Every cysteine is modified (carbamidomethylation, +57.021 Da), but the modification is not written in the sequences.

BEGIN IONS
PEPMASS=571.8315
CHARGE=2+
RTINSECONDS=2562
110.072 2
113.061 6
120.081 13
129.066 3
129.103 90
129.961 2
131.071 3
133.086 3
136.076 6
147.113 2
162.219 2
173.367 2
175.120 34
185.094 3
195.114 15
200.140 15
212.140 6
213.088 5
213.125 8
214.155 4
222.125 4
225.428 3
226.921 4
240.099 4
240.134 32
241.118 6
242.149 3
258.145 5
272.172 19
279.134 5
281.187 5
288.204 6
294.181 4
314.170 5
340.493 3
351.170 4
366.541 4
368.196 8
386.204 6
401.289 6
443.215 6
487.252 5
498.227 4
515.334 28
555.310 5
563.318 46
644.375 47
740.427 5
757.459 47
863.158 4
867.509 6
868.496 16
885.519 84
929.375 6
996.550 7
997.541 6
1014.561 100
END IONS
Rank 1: KEQIENLLR
Match confidence: 0.99
Other candidates: none close
PTMs: none
Formula: C49H87N15O16
Error: +2.6 ppm
Intensity explained: 64%
Bonds covered: 8 of 8
Measured neutral mass: 1141.648 Da
Peak identities: 175.120 is y1, 214.155 is int(QI-CO), 240.134 is b2-H2O, 241.118 is b2-NH3, 242.149 is int(QI), 258.145 is b2, 288.204 is y2, 368.196 is b3-H2O, 386.204 is b3, 401.289 is y3, 515.334 is y4, 563.318 is parent-NH3²⁺, 644.375 is y5, 740.427 is y6-NH3, 757.459 is y6, 867.509 is y7-H2O, 868.496 is y7-NH3, 885.519 is y7, 996.550 is y8-H2O, 997.541 is y8-NH3, 1014.561 is y8

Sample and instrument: The sample derives from Homo sapiens. The experiment used HCD for fragmentation.